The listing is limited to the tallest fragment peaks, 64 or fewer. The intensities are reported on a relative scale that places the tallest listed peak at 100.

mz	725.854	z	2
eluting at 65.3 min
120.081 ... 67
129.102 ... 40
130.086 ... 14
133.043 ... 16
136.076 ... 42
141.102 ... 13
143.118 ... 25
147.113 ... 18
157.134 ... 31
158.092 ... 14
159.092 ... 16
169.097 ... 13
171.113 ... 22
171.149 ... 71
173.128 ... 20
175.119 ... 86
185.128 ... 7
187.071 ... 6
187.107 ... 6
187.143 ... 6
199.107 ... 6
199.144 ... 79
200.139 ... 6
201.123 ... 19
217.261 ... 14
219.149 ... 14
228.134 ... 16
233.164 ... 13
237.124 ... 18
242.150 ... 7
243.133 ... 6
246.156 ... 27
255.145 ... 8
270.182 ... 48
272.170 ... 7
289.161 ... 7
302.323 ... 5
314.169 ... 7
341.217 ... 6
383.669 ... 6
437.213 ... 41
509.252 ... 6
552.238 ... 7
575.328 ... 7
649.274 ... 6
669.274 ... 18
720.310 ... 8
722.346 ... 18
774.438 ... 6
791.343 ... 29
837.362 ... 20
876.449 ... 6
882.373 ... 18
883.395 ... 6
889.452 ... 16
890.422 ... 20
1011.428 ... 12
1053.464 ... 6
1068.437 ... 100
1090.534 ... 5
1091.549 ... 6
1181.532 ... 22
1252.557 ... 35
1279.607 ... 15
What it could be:
1. VVAIGEC(+57.02)GLDFDR - confident, 99%
Modified residues: carbamidomethylation on C7
Molecular formula: C62H99N17O21S
Calculated mass: 1449.6922 Da
Matched intensity: 57%
Backbone bonds with an ion: 9 of 12
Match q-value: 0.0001
Observed mass: 1449.693 Da
Assignments: 175.119 (y1+), 437.213 (y3+), 552.238 (y4+), 722.346 (y6+), 882.373 (y7+), 1011.428 (y8+), 1068.437 (y9+), 1181.532 (y10+), 1252.557 (y11+), 199.144 (b2+), 270.182 (b3+), 158.092 (y1-NH3+), 171.149 (a2+), 143.118 (int. VA-CO), 157.134 (int. AI-CO), 171.113 (int. VA), 185.128 (int. AI), 187.071 (int. GE), 242.150 (int. AIG), 341.217 (int. VAIG), 120.081 (imm F), 133.043 (imm C(cam))

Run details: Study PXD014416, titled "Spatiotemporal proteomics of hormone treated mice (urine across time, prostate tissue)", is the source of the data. Sample species: Mus musculus. A mouse model of hormone-induced urinary dysfunction (bladder outlet obstruction) was studied by label-free proteomics. Urine was collected from the same mice before and after 2, 4 and 8 weeks of hormone pellet treatment, and prostate tissue from treated and untreated mice was collected after 8 weeks. The sample: material: prostate; treatment: untreated; time: 8 weeks. Proteolysis: trypsin. How were the spectra acquired? On Q Exactive, using HCD.